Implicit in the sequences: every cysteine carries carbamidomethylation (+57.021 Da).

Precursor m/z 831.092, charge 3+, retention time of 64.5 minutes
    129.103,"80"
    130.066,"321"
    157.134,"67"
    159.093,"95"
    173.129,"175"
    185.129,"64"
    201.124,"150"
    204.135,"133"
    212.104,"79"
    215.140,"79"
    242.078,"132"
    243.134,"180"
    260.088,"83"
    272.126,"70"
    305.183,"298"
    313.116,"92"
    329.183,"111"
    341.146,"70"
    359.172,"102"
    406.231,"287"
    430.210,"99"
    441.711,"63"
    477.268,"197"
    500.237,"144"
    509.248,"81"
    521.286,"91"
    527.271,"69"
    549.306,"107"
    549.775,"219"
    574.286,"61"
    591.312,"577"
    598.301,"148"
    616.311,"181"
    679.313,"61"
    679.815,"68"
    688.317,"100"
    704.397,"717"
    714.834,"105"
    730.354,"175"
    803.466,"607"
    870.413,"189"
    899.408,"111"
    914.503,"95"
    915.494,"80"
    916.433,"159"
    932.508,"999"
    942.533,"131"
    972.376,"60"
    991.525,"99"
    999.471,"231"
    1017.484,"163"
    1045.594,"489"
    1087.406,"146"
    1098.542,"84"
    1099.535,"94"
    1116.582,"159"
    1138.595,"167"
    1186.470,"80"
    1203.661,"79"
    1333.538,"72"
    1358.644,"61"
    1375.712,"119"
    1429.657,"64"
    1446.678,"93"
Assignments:
* 204.14 = y2
* 305.18 = y3
* 406.23 = y4
* 477.27 = y5
* 591.31 = y6
* 704.40 = y7
* 803.47 = y8
* 932.51 = y9
* 1045.59 = y10
* 1203.66 = y12
* 1375.71 = y14
* 430.21 = b4
* 616.31 = b6
* 730.35 = b7
* 916.43 = b8
* 1017.48 = b9
* 1446.68 = b14
* 129.10 = y1-H2O
* 574.29 = y6-NH3
* 914.50 = y9-H2O
* 598.30 = b6-H2O
* 899.41 = b8-NH3
* 999.47 = b9-H2O
* 1098.54 = b10-H2O
* 1099.54 = b10-NH3
* 157.13 = internal-AI-CO
* 173.13 = internal-TV-CO
* 185.13 = internal-AI
* 201.12 = internal-TV
* 212.10 = internal-PN
* 215.14 = internal-IE-CO
* 242.08 = internal-GDS-H2O
* 243.13 = internal-IE
* 260.09 = internal-GDS
* 272.13 = internal-VGD
* 359.17 = internal-PNF
* 159.09 = Imm-W
Likeliest peptide: APNFSVNWTVGDSAIEVINATTGK
Confidence: confident
Share of listed intensity explained: 72% | Protein match: Double-stranded RNA-specific editase 1 (ADARB1, P78563) | Taxon: Homo sapiens

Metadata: Biological source: Homo sapiens. Protein cleavage by trypsin. Fragmented using HCD.